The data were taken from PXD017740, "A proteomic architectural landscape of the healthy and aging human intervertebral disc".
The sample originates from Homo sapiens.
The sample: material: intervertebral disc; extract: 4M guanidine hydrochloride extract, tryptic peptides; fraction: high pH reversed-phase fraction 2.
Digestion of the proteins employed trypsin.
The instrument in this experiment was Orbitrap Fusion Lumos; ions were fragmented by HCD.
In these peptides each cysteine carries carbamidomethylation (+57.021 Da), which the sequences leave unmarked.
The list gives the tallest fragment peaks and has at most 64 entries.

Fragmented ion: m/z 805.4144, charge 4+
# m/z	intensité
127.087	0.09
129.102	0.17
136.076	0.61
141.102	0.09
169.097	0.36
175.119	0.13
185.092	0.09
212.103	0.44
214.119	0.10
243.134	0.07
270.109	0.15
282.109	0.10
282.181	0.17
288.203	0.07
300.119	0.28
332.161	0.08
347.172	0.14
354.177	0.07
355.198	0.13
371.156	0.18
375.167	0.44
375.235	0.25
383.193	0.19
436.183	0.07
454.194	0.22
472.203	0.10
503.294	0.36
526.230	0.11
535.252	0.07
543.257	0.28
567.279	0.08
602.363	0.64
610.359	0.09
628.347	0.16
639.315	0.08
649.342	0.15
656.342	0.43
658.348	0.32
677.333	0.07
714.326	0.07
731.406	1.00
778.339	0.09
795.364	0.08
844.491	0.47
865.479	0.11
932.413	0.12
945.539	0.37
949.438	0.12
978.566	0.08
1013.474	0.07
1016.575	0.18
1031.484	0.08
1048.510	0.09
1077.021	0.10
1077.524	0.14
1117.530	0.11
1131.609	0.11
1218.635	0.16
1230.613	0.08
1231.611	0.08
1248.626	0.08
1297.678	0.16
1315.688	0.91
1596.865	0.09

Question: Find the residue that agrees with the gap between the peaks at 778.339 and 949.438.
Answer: The gap amounts to 171.099; the matching residue is lysine (K) with carbamylation at residue mass 171.101.

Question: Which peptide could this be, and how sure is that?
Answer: VNSAYQDK[Carbamyl]VSLPNYPAIPSDATLEVQSLR
Estimated confidence: 90%

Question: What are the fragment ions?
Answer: 136.076 = imm. Y, 141.102 = int. PA-CO, 169.097 = int. PA, 175.119 = y1, 185.092 = int. PS, 212.103 = int. PN, 214.119 = b2, 243.134 = int. LE, 282.109 = int. PSD-H2O, 282.181 = int. PAI, 288.203 = y2, 300.119 = int. PSD, 332.161 = int. YPA, 354.177 = b4-H2O, 371.156 = int. PSDA, 375.167 = int. PNY, 375.235 = y3, 436.183 = int. NSAY, 472.203 = int. PSDAT, 503.294 = y4, 535.252 = b5, 543.257 = int. PNYPA, 602.363 = y5, 649.342 = y12-H2O^2, 656.342 = int. PNYPAI, 658.348 = y12^2, 731.406 = y6, 778.339 = b7, 844.491 = y7, 932.413 = b8-NH3, 945.539 = y8, 949.438 = b8, 1016.575 = y9, 1031.484 = b9-NH3, 1048.510 = b9, 1117.530 = b10-H2O, 1131.609 = y10, 1218.635 = y11, 1230.613 = b11-H2O, 1231.611 = b11-H2O M+1, 1248.626 = b11, 1297.678 = y12-H2O, 1315.688 = y12, 1596.865 = y15

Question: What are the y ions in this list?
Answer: y1, y2, y3, y4, y5, y6, y7, y8, y9, y10, y11, y12 and y15.

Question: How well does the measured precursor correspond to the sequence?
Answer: The expected m/z is 805.4137, making the error +0.9 ppm.